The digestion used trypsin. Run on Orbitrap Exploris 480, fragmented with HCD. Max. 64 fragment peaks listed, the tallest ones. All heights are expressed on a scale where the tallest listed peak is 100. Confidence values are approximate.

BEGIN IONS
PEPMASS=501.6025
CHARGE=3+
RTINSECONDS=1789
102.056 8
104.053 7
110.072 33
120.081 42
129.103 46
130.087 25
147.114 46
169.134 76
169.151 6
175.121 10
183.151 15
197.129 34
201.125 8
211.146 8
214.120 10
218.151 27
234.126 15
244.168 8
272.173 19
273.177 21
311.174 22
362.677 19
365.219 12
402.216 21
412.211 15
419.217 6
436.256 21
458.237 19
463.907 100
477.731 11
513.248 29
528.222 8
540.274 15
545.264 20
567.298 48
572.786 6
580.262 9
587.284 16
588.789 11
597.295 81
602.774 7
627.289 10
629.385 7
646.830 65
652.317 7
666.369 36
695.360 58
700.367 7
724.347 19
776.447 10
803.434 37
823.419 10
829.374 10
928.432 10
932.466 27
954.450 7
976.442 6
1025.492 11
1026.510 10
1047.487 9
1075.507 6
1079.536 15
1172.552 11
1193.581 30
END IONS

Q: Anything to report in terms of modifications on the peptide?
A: Nope.

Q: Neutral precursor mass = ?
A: 1501.786 Da, i.e. (m/z − 1.00728) × 3.

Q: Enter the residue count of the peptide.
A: 13 residues in total.

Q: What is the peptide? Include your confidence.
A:
1. IPVNFEHVMAFAK (confidence 0.99)

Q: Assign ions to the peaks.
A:
  102.056 imm E
  104.053 imm M
  110.072 imm H
  120.081 imm F
  129.103 y1-H2O
  130.087 y1-NH3
  147.114 y1
  169.134 int PV-CO
  183.151 a2
  197.129 int PV
  201.125 y2-NH3
  211.146 b2
  214.120 int VN
  218.151 y2
  311.174 int PVN
  365.219 y3
  402.216 y7++
  419.217 b7++
  436.256 y4
  463.907 y12+++
  513.248 int FEHV
  528.222 int NFEH
  540.274 y9++
  567.298 y5
  587.284 int PVNFE
  588.789 y10-NH3++
  597.295 y10++
  646.830 y11++
  666.369 y6
  695.360 y12++
  700.367 b6
  724.347 int PVNFEH
  803.434 y7
  932.466 y8
  1079.536 y9
  1193.581 y10